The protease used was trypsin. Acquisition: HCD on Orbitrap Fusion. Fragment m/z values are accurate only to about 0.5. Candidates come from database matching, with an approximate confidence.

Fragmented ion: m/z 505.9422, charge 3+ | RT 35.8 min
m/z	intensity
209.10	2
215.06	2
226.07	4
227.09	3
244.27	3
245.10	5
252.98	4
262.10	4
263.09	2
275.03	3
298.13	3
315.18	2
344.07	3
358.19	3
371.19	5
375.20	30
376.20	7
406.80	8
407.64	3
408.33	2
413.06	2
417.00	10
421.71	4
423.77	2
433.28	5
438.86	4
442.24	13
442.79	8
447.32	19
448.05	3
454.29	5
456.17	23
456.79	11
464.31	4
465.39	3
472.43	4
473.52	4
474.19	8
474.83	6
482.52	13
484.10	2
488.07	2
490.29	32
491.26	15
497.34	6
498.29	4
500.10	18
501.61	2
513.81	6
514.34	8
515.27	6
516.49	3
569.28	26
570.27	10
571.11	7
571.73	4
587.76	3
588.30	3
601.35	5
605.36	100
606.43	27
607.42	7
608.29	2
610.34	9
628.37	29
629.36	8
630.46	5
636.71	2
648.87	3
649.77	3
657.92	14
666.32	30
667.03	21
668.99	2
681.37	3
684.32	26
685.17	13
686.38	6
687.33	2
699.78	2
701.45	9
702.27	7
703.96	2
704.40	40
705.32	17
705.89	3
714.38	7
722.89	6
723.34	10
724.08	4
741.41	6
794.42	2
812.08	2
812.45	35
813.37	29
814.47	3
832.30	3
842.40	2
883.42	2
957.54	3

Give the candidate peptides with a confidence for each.
ALLRDDKVDDLSR 0.99

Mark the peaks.
262.10 (y2); 375.20 (y3); 490.29 (y4); 605.36 (y5); 704.40 (y6); 417.00 (y7^2); 474.19 (y8^2); 723.34 (y12^2); 482.52 (y12^3); 298.13 (b3); 454.29 (b4); 569.28 (b5); 684.32 (b6); 812.45 (b7); 456.17 (b8^2); 447.32 (b8-H2O^2); 666.32 (y11^2 or b6-H2O); 500.10 (prec-H2O^3); 376.20 (y3 M+1); 570.27 (b5 M+1); 606.43 (y5 M+1); 685.17 (b6 M+1); 705.32 (y6 M+1)

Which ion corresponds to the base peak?
Assignment for m/z 605.36: y5, i.e. the last 5 residues (DDLSR), charge 1+.